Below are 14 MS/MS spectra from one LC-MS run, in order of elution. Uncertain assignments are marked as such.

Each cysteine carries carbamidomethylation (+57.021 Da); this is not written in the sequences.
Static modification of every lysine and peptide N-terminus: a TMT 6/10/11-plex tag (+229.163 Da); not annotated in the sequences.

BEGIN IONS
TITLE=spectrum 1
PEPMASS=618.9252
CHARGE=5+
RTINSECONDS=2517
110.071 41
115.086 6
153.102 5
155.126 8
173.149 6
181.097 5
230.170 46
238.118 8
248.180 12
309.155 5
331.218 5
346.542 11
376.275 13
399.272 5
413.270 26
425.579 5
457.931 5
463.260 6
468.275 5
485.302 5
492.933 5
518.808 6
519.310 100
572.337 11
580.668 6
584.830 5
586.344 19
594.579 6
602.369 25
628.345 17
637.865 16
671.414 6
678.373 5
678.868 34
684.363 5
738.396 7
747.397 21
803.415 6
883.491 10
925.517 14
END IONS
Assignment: THKPDPGTPQHT[+79.9663]SSRPPEPQ[+0.9840]K
Confidence in the match: 0.55
Not ruled out: none close
Peaks accounted for: 110.071: immonium H; 230.170: tag ion; 331.218: b(1); 346.542: b(5) 3+; 376.275: y(1); 413.270: b(3) 2+; 463.260: y(6) 2+; 468.275: b(2); 519.310: b(5) 2+; 584.830: y(8) 2+; 602.369: y(3); 628.345: y(9) 2+; 637.865: b(8)-H2O 2+; 738.396: y(11)-H3PO4 2+; 925.517: y(6)

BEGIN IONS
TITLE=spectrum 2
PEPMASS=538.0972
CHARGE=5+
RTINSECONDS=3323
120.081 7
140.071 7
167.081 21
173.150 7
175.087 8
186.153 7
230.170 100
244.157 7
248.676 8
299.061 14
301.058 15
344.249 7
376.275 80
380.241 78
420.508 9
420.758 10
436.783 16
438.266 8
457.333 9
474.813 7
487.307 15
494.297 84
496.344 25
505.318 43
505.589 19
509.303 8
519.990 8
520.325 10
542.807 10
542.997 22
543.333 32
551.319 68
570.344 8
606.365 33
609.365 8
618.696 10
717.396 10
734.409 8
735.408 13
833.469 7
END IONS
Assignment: KGDIDNVKS[+79.9663]PEETEK selected as M+1
Confidence in the match: 0.98
Not ruled out: none close
Mods: phosphorylation on S9; Elemental formula: C102[13C]16H198N23[15N]4O40P; Calculated monoisotopic mass: 2684.4445 Da; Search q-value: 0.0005; Protein's organism: Homo sapiens
Peaks accounted for: 230.170: tag ion; 244.157: y(2)-H2O 2+; 376.275: y(1); 380.241: b(3) 2+; 436.783: b(4) 2+; 457.333: int(VK); 487.307: y(2)-H2O; 494.297: b(5) 2+; 505.318: y(2); 519.990: b(8) 3+; 520.325: b(8) 3+ 13C; 542.807: b(6)-NH3 2+; 551.319: b(6) 2+; 606.365: y(3); 717.396: y(4)-H2O; 735.408: y(4)

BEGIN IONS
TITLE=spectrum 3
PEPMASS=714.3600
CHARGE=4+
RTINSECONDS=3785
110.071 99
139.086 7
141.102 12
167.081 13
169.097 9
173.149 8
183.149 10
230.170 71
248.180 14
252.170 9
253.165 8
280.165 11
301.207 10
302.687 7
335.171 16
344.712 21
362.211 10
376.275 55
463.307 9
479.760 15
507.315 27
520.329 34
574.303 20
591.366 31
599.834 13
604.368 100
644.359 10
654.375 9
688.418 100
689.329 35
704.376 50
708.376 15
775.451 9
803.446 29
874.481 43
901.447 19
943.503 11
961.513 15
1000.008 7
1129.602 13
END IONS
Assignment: unknown

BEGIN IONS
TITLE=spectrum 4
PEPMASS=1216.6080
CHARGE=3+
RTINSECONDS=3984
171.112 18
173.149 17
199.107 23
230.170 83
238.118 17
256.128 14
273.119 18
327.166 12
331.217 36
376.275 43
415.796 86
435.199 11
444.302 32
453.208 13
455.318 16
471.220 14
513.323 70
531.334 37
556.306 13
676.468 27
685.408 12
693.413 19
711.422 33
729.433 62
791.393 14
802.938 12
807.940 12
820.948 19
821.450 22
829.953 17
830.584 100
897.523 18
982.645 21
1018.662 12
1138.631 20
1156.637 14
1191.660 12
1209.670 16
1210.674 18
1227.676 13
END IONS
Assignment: TLSPTPASATAPTS[+79.9663]QGIPTS[+79.9663]DEESTPKK selected as M+1
Confidence in the match: 0.30
Not ruled out: TLSPTPASATAPTS[+79.9663]QGIPT[+79.9663]SDEESTPKK selected as M+1 - 0.20; TLSPTPASATAPT[+79.9663]SQGIPTS[+79.9663]DEESTPKK selected as M+1 - 0.20; TLSPTPASATAPT[+79.9663]SQGIPT[+79.9663]SDEESTPKK selected as M+1 - 0.15
Protein's organism: Homo sapiens
Peaks accounted for, taking the likeliest candidate: 171.112: int(GI); 199.107: int(PT); 230.170: tag ion; 238.118: int(PAS-H2O); 256.128: int(PAS); 327.166: int(PASA); 331.217: b(1); 376.275: y(1); 415.796: y(3) 2+; 444.302: b(2); 455.318: int(PK); 513.323: b(3)-H2O; 531.334: b(3); 711.422: b(5)-H2O; 729.433: b(5); 829.953: y(11)-H3PO4 2+; 830.584: y(3); 897.523: b(7); 1018.662: y(5); 1138.631: b(10)-H2O; 1156.637: b(10); 1209.670: b(11)-H2O; 1210.674: b(11)-H2O 13C; 1227.676: b(11)

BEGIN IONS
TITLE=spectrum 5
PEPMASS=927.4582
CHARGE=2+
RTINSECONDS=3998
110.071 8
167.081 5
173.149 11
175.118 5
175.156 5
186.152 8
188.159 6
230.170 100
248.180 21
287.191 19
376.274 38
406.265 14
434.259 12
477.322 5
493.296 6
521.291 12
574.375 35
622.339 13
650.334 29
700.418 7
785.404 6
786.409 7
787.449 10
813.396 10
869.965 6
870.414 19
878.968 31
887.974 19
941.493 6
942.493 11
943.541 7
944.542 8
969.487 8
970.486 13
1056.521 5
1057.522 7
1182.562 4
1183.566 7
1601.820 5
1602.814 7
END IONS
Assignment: GFSQYGVSGS[+79.9663]PTK selected as M+1
Confidence in the match: 0.65
Not ruled out: GFSQYGVS[+79.9663]GSPTK selected as M+1 - 0.10
Peaks accounted for, taking the likeliest candidate: 230.170: tag ion; 287.191: b(1); 376.274: y(1); 406.265: a(2); 434.259: b(2); 477.322: y(2); 493.296: a(3); 521.291: b(3); 574.375: y(3); 700.418: y(5)-H3PO4; 787.449: y(6)-H3PO4; 943.541: y(8)-H3PO4; 944.542: y(8)-H3PO4 13C

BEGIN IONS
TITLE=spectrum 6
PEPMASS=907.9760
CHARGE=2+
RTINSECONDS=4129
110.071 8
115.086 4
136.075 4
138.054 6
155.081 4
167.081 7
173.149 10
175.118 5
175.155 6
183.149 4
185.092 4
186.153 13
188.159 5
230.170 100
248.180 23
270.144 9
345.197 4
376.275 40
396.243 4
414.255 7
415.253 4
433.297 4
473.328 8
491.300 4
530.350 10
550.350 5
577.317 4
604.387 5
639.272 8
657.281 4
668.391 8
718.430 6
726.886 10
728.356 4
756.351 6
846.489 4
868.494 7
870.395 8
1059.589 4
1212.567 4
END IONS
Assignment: PSY[+79.9663]VNVQNLDK
Confidence in the match: 0.95
Not ruled out: none close
Mods: phosphorylation on Y3; Elemental formula: C72[13C]8H130N17[15N]2O26P; Calculated monoisotopic mass: 1813.9381 Da; Mass error: -0.4 ppm; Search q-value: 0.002; Protein's organism: Homo sapiens; Peptide ends: one end was not made by the enzyme
Peaks accounted for: 136.075: immonium Y; 230.170: tag ion; 376.275: y(1); 396.243: b(2)-H2O; 414.255: b(2); 491.300: y(2); 604.387: y(3); 639.272: b(3)-H2O; 657.281: b(3); 718.430: y(4); 728.356: a(4); 756.351: b(4); 846.489: y(5); 870.395: b(5); 1059.589: y(7)

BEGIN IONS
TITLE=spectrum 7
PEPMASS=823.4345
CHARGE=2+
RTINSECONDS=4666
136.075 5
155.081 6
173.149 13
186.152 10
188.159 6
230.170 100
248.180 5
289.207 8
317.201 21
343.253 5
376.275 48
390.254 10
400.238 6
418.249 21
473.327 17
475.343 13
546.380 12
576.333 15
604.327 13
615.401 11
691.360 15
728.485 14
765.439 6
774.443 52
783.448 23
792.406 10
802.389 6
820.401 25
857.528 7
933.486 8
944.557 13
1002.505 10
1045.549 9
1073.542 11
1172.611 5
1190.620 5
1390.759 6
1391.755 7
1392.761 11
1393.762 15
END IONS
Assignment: STWS[+79.9663]Q[+0.9840]LSAVK
Confidence in the match: 0.85
Not ruled out: none close
Mods: phosphorylation on S4 and deamidation on Q5; Elemental formula: C65[13C]8H119N14[15N]2O24P; Calculated monoisotopic mass: 1644.8530 Da; Mass error: +0.9 ppm; Protein's organism: Homo sapiens
Peaks accounted for: 230.170: tag ion; 289.207: a(1); 317.201: b(1); 376.275: y(1); 390.254: a(2); 400.238: b(2)-H2O; 418.249: b(2); 475.343: y(2); 546.380: y(3); 576.333: a(3); 604.327: b(3); 615.401: y(4)-H2O; 728.485: y(5)-H2O; 774.443: precursor-H3PO4 2+; 802.389: b(5)-H3PO4; 857.528: y(6)-H2O; 944.557: y(7)-H3PO4; 1002.505: b(7)-H3PO4; 1073.542: b(8)-H3PO4; 1172.611: b(9)-H3PO4

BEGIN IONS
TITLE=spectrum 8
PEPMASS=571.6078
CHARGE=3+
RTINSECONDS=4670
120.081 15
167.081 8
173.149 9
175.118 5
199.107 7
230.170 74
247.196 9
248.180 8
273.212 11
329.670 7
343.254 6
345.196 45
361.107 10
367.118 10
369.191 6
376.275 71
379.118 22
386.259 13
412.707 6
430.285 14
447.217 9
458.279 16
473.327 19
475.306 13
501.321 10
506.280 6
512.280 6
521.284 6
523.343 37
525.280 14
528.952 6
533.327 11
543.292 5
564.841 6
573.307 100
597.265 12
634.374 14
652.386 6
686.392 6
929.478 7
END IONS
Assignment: unassigned

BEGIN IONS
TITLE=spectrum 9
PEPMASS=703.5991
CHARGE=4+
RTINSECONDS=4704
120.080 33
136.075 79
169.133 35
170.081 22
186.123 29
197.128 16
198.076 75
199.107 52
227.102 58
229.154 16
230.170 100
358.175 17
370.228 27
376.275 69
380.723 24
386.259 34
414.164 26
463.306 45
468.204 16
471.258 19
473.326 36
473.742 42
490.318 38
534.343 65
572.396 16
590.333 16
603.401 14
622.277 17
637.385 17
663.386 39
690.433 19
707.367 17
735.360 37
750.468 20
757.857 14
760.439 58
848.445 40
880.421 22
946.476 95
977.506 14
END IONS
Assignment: SSSERST[+79.9663]PPYLFPEYPEASK selected as M+1
Confidence in the match: 0.35
Not ruled out: SS[+79.9663]SERSTPPYLFPEYPEASK selected as M+1 - 0.20; SSS[+79.9663]ERSTPPYLFPEYPEASK selected as M+1 - 0.15; SSSERS[+79.9663]TPPYLFPEYPEASK selected as M+1 - 0.10
Peaks accounted for, taking the likeliest candidate: 120.080: immonium F; 136.075: immonium Y; 230.170: tag ion; 358.175: int(PPY); 376.275: y(1); 380.723: y(5) 2+; 463.306: y(2); 471.258: int(PPYL); 473.742: b(7)-H3PO4 2+; 534.343: y(3); 663.386: y(4); 757.857: b(11) 2+; 760.439: y(5); 946.476: b(7)-H3PO4

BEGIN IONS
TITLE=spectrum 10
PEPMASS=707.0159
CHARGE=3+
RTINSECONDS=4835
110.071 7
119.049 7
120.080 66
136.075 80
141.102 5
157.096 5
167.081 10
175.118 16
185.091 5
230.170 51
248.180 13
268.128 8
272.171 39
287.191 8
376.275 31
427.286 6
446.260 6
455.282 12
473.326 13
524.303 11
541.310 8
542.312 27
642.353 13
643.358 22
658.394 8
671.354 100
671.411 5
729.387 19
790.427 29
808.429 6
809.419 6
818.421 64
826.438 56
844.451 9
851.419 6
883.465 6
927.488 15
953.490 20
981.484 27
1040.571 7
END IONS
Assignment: GPASQFYITPSTSLS[+79.9663]PR selected as M+1
Confidence in the match: 0.70
Not ruled out: GPASQFYITPSTS[+79.9663]LSPR selected as M+1 - 0.05
Peaks accounted for, taking the likeliest candidate: 120.080: immonium F; 136.075: immonium Y; 157.096: int(PS-CO); 167.081: int(PS-H2O); 175.118: y(1); 185.091: int(PS); 230.170: tag ion; 272.171: y(2); 287.191: b(1); 427.286: a(3); 455.282: b(3); 524.303: b(4)-H2O; 541.310: y(5)-H3PO4; 542.312: b(4); 642.353: y(6)-H3PO4; 643.358: y(6)-H3PO4 13C; 729.387: y(7)-H3PO4; 826.438: y(8)-H3PO4; 927.488: y(9)-H3PO4; 1040.571: y(10)-H3PO4

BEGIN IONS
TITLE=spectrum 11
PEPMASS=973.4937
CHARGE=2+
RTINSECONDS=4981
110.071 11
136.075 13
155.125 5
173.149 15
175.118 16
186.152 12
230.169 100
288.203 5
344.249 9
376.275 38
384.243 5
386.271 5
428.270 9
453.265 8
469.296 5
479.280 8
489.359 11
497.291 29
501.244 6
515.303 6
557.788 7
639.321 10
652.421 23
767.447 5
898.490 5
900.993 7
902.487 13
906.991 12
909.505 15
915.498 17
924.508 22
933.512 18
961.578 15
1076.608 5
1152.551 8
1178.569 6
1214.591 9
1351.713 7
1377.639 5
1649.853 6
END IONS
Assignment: PTS[+79.9663]PLENMDYIK
Confidence in the match: 0.99
Not ruled out: none close
Mods: phosphorylation on S3; Elemental formula: C78[13C]8H139N16[15N]2O28PS; Calculated monoisotopic mass: 1944.9674 Da; Mass error: +2.8 ppm; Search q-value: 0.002; Protein's organism: Homo sapiens; Peptide ends: one end was not made by the enzyme
Peaks accounted for: 136.075: immonium Y; 230.169: tag ion; 376.275: y(1); 428.270: b(2); 489.359: y(2); 497.291: b(3)-H3PO4; 652.421: y(3); 767.447: y(4); 898.490: y(5); 924.508: precursor-H3PO4 2+; 1351.713: y(9)

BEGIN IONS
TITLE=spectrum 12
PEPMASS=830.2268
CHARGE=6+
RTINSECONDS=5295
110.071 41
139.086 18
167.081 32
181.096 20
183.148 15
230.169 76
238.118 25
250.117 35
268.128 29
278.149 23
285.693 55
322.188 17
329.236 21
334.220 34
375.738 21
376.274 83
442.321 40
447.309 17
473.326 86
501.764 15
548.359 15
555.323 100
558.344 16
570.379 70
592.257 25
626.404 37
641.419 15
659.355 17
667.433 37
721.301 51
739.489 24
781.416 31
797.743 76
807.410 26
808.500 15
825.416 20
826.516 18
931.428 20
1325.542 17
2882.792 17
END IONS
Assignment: VLPSISLS[+79.9663]PGPQPPKS[+79.9663]PGPHSEEEDEAEPS[+79.9663]TVPGT[+79.9663]PPPK
Confidence in the match: 0.25
Not ruled out: VLPSISLS[+79.9663]PGPQPPKS[+79.9663]PGPHS[+79.9663]EEEDEAEPSTVPGT[+79.9663]PPPK - 0.25; VLPSISLS[+79.9663]PGPQPPKS[+79.9663]PGPHSEEEDEAEPST[+79.9663]VPGT[+79.9663]PPPK - 0.15; VLPSISLS[+79.9663]PGPQPPKSPGPHS[+79.9663]EEEDEAEPS[+79.9663]TVPGT[+79.9663]PPPK - 0.05
Peaks accounted for, taking the likeliest candidate: 110.071: immonium H; 230.169: tag ion; 285.693: y(3) 2+; 329.236: b(1); 334.220: y(4) 2+; 375.738: y(5)-H3PO4 2+; 376.274: y(1); 442.321: b(2); 473.326: y(2); 501.764: y(7) 2+; 570.379: y(3); 626.404: b(4); 667.433: y(4); 739.489: b(5); 826.516: b(6)

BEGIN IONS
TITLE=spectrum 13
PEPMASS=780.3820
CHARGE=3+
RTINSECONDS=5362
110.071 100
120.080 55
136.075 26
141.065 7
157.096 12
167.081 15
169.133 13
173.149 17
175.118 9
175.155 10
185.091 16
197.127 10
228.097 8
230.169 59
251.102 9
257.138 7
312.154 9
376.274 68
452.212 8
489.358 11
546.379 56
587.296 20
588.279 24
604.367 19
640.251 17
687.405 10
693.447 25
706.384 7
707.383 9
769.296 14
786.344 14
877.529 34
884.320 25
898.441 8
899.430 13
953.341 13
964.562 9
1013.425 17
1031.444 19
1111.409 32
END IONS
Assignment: S[+79.9663]NEEDSASVFSPSFGLK
Confidence in the match: 0.99
Not ruled out: none close
Mods: phosphorylation on S1; Elemental formula: C94[13C]8H158N21[15N]2O37P; Calculated monoisotopic mass: 2338.1136 Da; Mass error: +4.5 ppm; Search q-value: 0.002; Protein's organism: Homo sapiens; Peptide ends: one end was not made by the enzyme
Peaks accounted for: 120.080: immonium F; 157.096: int(SP-CO); 167.081: int(SP-H2O); 185.091: int(SP); 230.169: tag ion; 376.274: y(1); 489.358: y(2); 546.379: y(3); 640.251: b(3); 693.447: y(4); 769.296: b(4); 786.344: b(5)-H3PO4; 877.529: y(6); 884.320: b(5); 953.341: b(6)-H2O; 964.562: y(7); 1031.444: b(8)-H3PO4; 1111.409: b(8)-H2O

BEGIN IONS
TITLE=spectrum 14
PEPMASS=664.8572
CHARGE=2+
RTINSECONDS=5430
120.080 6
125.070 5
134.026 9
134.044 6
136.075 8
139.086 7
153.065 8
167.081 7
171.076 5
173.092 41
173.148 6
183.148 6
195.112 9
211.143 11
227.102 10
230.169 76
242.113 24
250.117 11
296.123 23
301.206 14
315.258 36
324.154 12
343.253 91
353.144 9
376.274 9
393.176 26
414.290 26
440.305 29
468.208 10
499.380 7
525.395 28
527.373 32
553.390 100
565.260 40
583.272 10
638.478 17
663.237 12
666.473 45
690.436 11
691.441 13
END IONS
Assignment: LPLLPPES[+79.9663]PG
Confidence in the match: 0.99
Not ruled out: none close
Mods: phosphorylation on S8; Elemental formula: C56[13C]4H99N11[15N]O19P; Calculated monoisotopic mass: 1327.6992 Da; Mass error: +0.5 ppm; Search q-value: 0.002; Protein's organism: Homo sapiens; Peptide ends: one end was not made by the enzyme
Peaks accounted for: 173.092: y(2); 183.148: int(PL-CO); 195.112: int(PP); 211.143: int(PL); 227.102: int(PE); 230.169: tag ion; 242.113: y(3)-H3PO4; 315.258: a(1); 324.154: int(PPE); 343.253: b(1); 440.305: b(2); 468.208: y(5)-H3PO4; 525.395: a(3); 553.390: b(3); 565.260: y(6)-H3PO4; 638.478: a(4); 663.237: y(6); 666.473: b(4)

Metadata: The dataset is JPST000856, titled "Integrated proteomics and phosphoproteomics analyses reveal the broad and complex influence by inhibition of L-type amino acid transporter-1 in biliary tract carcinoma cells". Organism(s): Homo sapiens. Recorded for this sample: strain: HuCCT1; material: biliary tract cancer cells; extract: IMAC phosphopeptide enrichment. Peptides were produced with trypsin as the protease. Instrument | Q Exactive.